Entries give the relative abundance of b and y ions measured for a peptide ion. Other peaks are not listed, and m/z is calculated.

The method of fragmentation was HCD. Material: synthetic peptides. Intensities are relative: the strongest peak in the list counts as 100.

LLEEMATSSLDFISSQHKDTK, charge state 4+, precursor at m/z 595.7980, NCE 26
* m/z:147.113 | relInt:8 | id:y1
* m/z:227.175 | relInt:33 | id:b2
* m/z:248.160 | relInt:24 | id:y2
* m/z:356.218 | relInt:4 | id:b3
* m/z:363.187 | relInt:5 | id:y3
* m/z:465.736 | relInt:13 | id:y8++
* m/z:473.581 | relInt:3 | id:y12+++
* m/z:485.261 | relInt:13 | id:b4
* m/z:522.278 | relInt:18 | id:y9++
* m/z:565.285 | relInt:6 | id:y15+++
* m/z:616.301 | relInt:12 | id:b5
* m/z:628.341 | relInt:4 | id:y5
* m/z:632.644 | relInt:3 | id:y17+++
* m/z:653.325 | relInt:100 | id:y11++
* m/z:673.335 | relInt:3 | id:b18+++
* m/z:687.338 | relInt:17 | id:b6
* m/z:709.867 | relInt:45 | id:y12++
* m/z:753.383 | relInt:58 | id:y13++
* m/z:788.386 | relInt:10 | id:b7
* m/z:796.899 | relInt:74 | id:y14++
* m/z:843.432 | relInt:6 | id:y7
* m/z:847.423 | relInt:40 | id:y15++
* m/z:882.942 | relInt:20 | id:y16++
* m/z:930.464 | relInt:15 | id:y8
* m/z:948.462 | relInt:7 | id:y17++
* m/z:962.450 | relInt:4 | id:b9
* m/z:1043.548 | relInt:4 | id:y9
* m/z:1190.561 | relInt:3 | id:b11

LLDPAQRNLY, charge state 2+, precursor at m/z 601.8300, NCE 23
* m/z:182.081 | relInt:14 | id:y1
* m/z:227.175 | relInt:72 | id:b2
* m/z:295.165 | relInt:7 | id:y2
* m/z:342.202 | relInt:98 | id:b3
* m/z:382.706 | relInt:1 | id:y6++
* m/z:409.208 | relInt:1 | id:y3
* m/z:431.233 | relInt:100 | id:y7++
* m/z:439.255 | relInt:2 | id:b4
* m/z:454.751 | relInt:20 | id:b8++
* m/z:488.746 | relInt:81 | id:y8++
* m/z:510.292 | relInt:4 | id:b5
* m/z:511.293 | relInt:81 | id:b9++
* m/z:545.288 | relInt:11 | id:y9++
* m/z:565.309 | relInt:10 | id:y4
* m/z:638.351 | relInt:4 | id:b6
* m/z:693.368 | relInt:8 | id:y5
* m/z:764.405 | relInt:6 | id:y6
* m/z:794.452 | relInt:2 | id:b7
* m/z:861.458 | relInt:93 | id:y7
* m/z:908.495 | relInt:8 | id:b8
* m/z:976.485 | relInt:75 | id:y8
* m/z:1021.579 | relInt:6 | id:b9
* m/z:1089.569 | relInt:4 | id:y9

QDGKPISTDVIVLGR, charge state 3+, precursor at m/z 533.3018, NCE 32
* m/z:175.119 | relInt:8 | id:y1
* m/z:222.650 | relInt:2 | id:y4++
* m/z:232.140 | relInt:17 | id:y2
* m/z:244.093 | relInt:3 | id:b2
* m/z:279.192 | relInt:3 | id:y5++
* m/z:301.114 | relInt:1 | id:b3
* m/z:345.224 | relInt:47 | id:y3
* m/z:429.209 | relInt:2 | id:b4
* m/z:444.293 | relInt:100 | id:y4
* m/z:471.730 | relInt:10 | id:b9++
* m/z:521.264 | relInt:4 | id:b10++
* m/z:557.377 | relInt:81 | id:y5
* m/z:585.348 | relInt:5 | id:y11++
* m/z:639.346 | relInt:1 | id:b6
* m/z:656.445 | relInt:21 | id:y6
* m/z:677.906 | relInt:1 | id:y13++
* m/z:726.378 | relInt:2 | id:b7
* m/z:735.420 | relInt:2 | id:y14++
* m/z:771.472 | relInt:17 | id:y7
* m/z:872.520 | relInt:6 | id:y8
* m/z:942.453 | relInt:7 | id:b9
* m/z:959.552 | relInt:9 | id:y9
* m/z:1041.521 | relInt:6 | id:b10
* m/z:1154.605 | relInt:1 | id:b11
* m/z:1169.689 | relInt:5 | id:y11

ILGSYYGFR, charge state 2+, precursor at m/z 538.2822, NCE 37
* m/z:175.119 | relInt:9 | id:y1
* m/z:227.175 | relInt:11 | id:b2
* m/z:284.197 | relInt:2 | id:b3
* m/z:322.187 | relInt:1 | id:y2
* m/z:379.209 | relInt:6 | id:y3
* m/z:542.272 | relInt:11 | id:y4
* m/z:705.336 | relInt:9 | id:y5
* m/z:792.367 | relInt:9 | id:y6
* m/z:849.389 | relInt:100 | id:y7
* m/z:962.473 | relInt:28 | id:y8

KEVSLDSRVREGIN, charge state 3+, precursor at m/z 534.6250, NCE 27
* m/z:133.061 | relInt:5 | id:y1
* m/z:258.145 | relInt:2 | id:b2
* m/z:357.213 | relInt:2 | id:b3
* m/z:458.248 | relInt:1 | id:b8++
* m/z:465.759 | relInt:100 | id:y8++
* m/z:523.273 | relInt:11 | id:y9++
* m/z:579.815 | relInt:2 | id:y10++
* m/z:623.331 | relInt:12 | id:y11++
* m/z:672.356 | relInt:27 | id:b6
* m/z:672.865 | relInt:42 | id:y12++
* m/z:735.407 | relInt:1 | id:b13++
* m/z:737.386 | relInt:54 | id:y13++